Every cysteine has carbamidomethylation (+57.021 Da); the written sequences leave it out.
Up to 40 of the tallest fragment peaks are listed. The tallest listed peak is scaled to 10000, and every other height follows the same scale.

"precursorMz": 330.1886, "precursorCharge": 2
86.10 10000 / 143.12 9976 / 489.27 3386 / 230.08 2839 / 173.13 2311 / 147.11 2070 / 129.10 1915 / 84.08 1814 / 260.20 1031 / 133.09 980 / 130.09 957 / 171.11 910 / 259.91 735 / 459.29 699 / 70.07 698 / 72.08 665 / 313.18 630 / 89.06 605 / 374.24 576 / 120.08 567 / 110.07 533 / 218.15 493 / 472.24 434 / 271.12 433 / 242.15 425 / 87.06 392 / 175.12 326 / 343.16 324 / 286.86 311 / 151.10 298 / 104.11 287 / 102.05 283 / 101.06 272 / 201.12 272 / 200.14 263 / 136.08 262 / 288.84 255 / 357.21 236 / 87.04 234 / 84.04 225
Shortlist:
1. IGGSPTK, probability 0.25
2. GLDLGGK, probability 0.10
Neutral mass: 658.363 Da
Marked peaks, taking the likeliest candidate: 86.10 = imm L/I, 143.12 = a(2), 489.27 = y(5), 147.11 = y(1), 129.10 = y(1)-H2O, 84.08 = imm K-NH3, 130.09 = y(1)-NH3, 171.11 = b(2), 70.07 = imm P, 472.24 = y(5)-NH3, 343.16 = int GSPT, 200.14 = a(3)

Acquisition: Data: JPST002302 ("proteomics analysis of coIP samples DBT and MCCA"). The sample analysed here came from Mus musculus. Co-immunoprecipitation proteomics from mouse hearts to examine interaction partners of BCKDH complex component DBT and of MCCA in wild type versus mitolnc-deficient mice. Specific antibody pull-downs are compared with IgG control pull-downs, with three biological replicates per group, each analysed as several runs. The sample: treatment: anti-DBT antibody pull-down. The protease here was trypsin. Mass spectrometer Q Exactive, fragmentation HCD.